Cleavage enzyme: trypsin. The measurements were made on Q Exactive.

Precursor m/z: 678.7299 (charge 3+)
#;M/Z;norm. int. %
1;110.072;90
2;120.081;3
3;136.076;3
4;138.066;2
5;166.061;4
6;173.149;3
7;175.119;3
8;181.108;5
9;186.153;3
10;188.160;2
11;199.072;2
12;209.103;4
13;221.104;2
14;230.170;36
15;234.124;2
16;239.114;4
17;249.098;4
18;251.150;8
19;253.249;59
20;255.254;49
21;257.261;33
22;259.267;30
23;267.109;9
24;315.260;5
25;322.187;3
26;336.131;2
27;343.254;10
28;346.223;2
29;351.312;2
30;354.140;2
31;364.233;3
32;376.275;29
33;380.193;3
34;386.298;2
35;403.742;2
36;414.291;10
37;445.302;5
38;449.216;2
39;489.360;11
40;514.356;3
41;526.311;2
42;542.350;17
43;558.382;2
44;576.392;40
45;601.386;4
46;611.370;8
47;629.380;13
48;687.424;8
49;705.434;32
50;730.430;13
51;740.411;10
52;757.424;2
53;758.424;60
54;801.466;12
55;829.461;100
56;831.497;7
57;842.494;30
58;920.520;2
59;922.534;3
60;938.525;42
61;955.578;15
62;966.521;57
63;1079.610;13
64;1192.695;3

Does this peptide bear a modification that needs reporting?
Yes, this peptide has a TMT 6/10/11-plex tag on the N-terminus and a TMT 6/10/11-plex tag on K14.

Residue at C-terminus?
Lysine (K).

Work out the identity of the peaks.
- imm H, 110.072
- AH-CO internal, 181.108
- AH internal, 209.103
- cleaved tag, 230.170
- HE-CO internal, 239.114
- HE-H2O internal, 249.098
- HI internal, 251.150
- HE internal, 267.109
- a1, 315.260
- AHI internal, 322.187
- HES-H2O internal, 336.131
- b1, 343.254
- HES internal, 354.140
- HII internal, 364.233
- y1, 376.275
- IHE internal, 380.193
- a2, 386.298
- b2, 414.291
- y2, 489.360
- a3, 514.356
- b3, 542.350
- y3-H2O, 558.382
- y3, 576.392
- a4, 601.386
- b4-H2O, 611.370
- b4, 629.380
- y4-H2O, 687.424
- y4, 705.434
- a5, 730.430
- b5-H2O, 740.411
- b5, 758.424
- a6, 801.466
- b6, 829.461
- y5, 842.494
- a7, 938.525
- y6, 955.578
- b7, 966.521
- b8, 1079.610
- b9, 1192.695

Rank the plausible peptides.
[+229.1629]-LAQSEAHIIHESLK[+229.1629], firm

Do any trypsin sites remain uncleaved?
The peptide contains none.

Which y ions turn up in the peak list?
y1, y2, y3, y4, y5 and y6.